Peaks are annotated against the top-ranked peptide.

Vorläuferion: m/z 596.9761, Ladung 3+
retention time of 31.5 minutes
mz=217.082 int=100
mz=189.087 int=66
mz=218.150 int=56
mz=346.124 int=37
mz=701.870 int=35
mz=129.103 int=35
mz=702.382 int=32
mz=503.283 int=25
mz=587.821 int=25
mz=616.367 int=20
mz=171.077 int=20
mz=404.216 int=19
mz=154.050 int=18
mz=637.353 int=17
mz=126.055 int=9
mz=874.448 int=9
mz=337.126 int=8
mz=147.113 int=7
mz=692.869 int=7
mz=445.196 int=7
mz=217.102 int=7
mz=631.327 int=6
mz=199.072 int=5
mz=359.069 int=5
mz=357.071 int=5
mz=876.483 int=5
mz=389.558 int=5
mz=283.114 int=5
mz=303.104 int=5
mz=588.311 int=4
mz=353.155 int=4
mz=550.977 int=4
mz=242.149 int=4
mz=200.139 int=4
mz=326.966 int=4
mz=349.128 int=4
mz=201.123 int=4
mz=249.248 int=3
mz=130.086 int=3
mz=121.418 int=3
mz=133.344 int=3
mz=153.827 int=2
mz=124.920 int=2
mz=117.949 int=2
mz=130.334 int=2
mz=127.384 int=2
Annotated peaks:
147.11	y1 +K
218.15	y2 +A
404.22	y4 +AD
503.28	y5 +V
616.37	y6 +L
874.45	y8 +EE
587.82	y11++ +ATK
637.35	y12++ +V
701.87	y13++ +E
129.10	y1-H2O
130.09	y1-NH3
200.14	y2-H2O
201.12	y2-NH3
692.87	y13-H2O++
346.12	SEE internal
445.20	SEEV internal
Interpretation: (ac)-KSEEVATKEELVADAK (85%)
PTMs: acetylation on the N-terminus
Error: -4.9 ppm
Protein: Neurofilament medium polypeptide (NEFM, P07197)
Protein positions: 591-606
Protein's organism: Homo sapiens
Precursor neutral mass: 1787.906 Da
Residues the ladder does not order: K1-E3, A6-K8, A13-D14

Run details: Source organism: Homo sapiens. Spectra were acquired by HCD fragmentation.